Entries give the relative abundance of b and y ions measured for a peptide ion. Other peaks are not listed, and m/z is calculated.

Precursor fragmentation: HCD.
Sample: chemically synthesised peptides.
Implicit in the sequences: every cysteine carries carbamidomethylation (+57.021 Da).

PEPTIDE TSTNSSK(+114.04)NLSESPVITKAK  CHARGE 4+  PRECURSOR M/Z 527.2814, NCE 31
147.113 14 y1
189.087 50 b2
218.150 12 y2
224.150 2 y4^2+
280.692 8 y5^2+
346.245 13 y3
378.753 72 y7^2+
404.178 5 b4
422.269 44 y8^2+
447.293 59 y4
467.715 3 b8^2+
486.790 9 y9^2+
491.210 4 b5
524.257 3 b9^2+
530.306 72 y10^2+
560.377 100 y5
567.773 5 b10^2+
568.316 4 y15^3+
586.848 15 y11^2+
632.294 8 b11^2+
640.013 9 y17^3+
643.869 17 y12^2+
659.445 26 y6
669.023 5 y18^3+
675.810 8 b12^2+
724.337 3 b13^2+
756.498 67 y7
808.454 6 y14^2+
820.380 3 b7
843.530 30 y8
851.970 12 y15^2+
908.992 6 y16^2+
934.422 5 b8
972.572 14 y9
1047.506 4 b9
1059.604 16 y10

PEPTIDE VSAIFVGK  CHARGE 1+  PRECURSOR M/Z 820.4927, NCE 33
147.113 15 y1
187.108 8 b2
204.134 65 y2
258.145 56 b3
303.203 81 y3
371.229 61 b4
450.271 100 y4
518.297 73 b5
563.355 21 y5
617.366 11 b6
634.392 11 y6

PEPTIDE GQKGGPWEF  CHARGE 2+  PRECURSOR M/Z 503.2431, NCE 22
166.086 99 y1
186.087 30 b2
295.129 21 y2
314.182 9 b3
356.182 11 b7^2+
371.204 3 b4
420.704 71 b8^2+
428.225 13 b5
474.732 3 y8^2+
481.208 4 y3
525.278 5 b6
578.261 12 y4
635.282 3 y5
692.304 14 y6
711.357 71 b7
820.399 55 y7
840.400 100 b8

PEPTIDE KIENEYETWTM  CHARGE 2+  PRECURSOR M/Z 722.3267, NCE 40
150.058 100 y1
242.186 4 b2
251.106 97 y2
371.229 13 b3
485.272 7 b4
597.277 16 b9^2+
614.314 25 b5
777.378 17 b6
906.420 13 b7
1007.468 9 b8

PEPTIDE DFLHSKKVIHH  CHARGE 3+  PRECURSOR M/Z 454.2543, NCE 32
156.077 100 y1
263.103 14 b2
293.136 8 y2
317.195 3 y5^2+
406.220 7 y3
424.759 12 y7^2+
428.737 3 b7^2+
493.288 30 y8^2+
505.288 11 y4
513.246 5 b4
549.830 30 y9^2+
600.278 3 b5
603.343 11 b10^2+
623.364 8 y10^2+
633.383 6 y5
728.373 2 b6
761.478 2 y6
848.510 9 y7

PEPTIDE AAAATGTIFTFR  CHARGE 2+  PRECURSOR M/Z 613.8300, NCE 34
143.081 73 b2
175.119 13 y1
214.119 83 b3
285.156 14 b4
322.187 8 y2
386.203 4 b5
423.235 16 y3
570.303 46 y4
683.388 27 y5
784.435 23 y6
841.457 97 y7
942.504 100 y8
1013.541 41 y9
1084.579 24 y10

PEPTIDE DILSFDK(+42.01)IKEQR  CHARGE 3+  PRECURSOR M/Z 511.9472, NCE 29
175.119 2 y1
229.118 18 b2
303.178 9 y2
342.202 2 b3
422.256 5 y6^2+
432.220 5 y3
479.769 8 y7^2+
553.304 23 y8^2+
560.315 9 y4
596.820 69 y9^2+
653.362 100 y10^2+
673.399 6 y5
843.505 3 y6
958.532 4 y7
1105.600 2 y8

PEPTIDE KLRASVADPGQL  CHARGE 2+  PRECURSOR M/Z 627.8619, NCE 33
132.102 4 y1
260.160 9 y2
317.182 4 y3
363.735 2 b7^2+
414.235 36 y4
421.248 13 b8^2+
469.775 5 b9^2+
498.285 9 b10^2+
529.262 2 y5
556.357 1 b5
562.315 15 b11^2+
655.425 5 b6
726.462 12 b7
841.489 100 b8
938.542 1 b9
995.563 13 b10
1123.622 2 b11

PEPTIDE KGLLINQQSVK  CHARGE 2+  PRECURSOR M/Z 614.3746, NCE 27
147.113 63 y1
186.124 14 b2
246.181 26 y2
299.208 36 b3
333.213 27 y3
384.242 5 b7^2+
412.292 57 b4
448.272 7 b8^2+
461.272 14 y4
465.274 4 y8^2+
491.788 20 b9^2+
521.816 4 y9^2+
525.376 54 b5
541.322 2 b10^2+
550.327 4 y10^2+
589.330 16 y5
639.419 9 b6
703.373 90 y6
767.477 10 b7
816.457 86 y7
895.536 14 b8
929.541 54 y8
982.568 25 b9
1042.625 22 y9
1081.636 42 b10
1099.647 100 y10

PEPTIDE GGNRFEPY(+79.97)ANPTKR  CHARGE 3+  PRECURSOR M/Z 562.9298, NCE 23
175.119 7 y1
251.161 27 y4^2+
303.214 2 y2
308.182 12 y5^2+
331.156 7 b6^2+
343.701 8 y6^2+
379.683 11 b7^2+
385.194 3 b4
404.262 3 y3
501.197 23 b8^2+
501.314 55 y4
513.742 100 y8^2+
532.263 9 b5
536.716 26 b9^2+
593.737 24 b10^2+
615.357 17 y5
661.305 88 b6
686.394 13 y6
692.788 2 b12^2+
786.870 3 y12^2+
929.424 3 y7
1001.388 6 b8
1026.477 3 y8
1072.425 9 b9
1186.468 14 b10

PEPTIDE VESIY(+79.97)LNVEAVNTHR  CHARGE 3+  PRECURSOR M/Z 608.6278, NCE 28
175.119 17 y1
229.118 51 b2
316.150 5 b3
413.226 7 y3
413.712 5 y7^2+
520.268 5 y9^2+
527.268 43 y4
626.337 32 y5
672.264 8 b5
697.374 65 y6
698.324 47 y11^2+
754.867 17 y12^2+
798.383 100 y13^2+
826.417 71 y7
862.904 14 y14^2+
899.391 19 b7
925.485 19 y8
1039.528 27 y9
1152.612 15 y10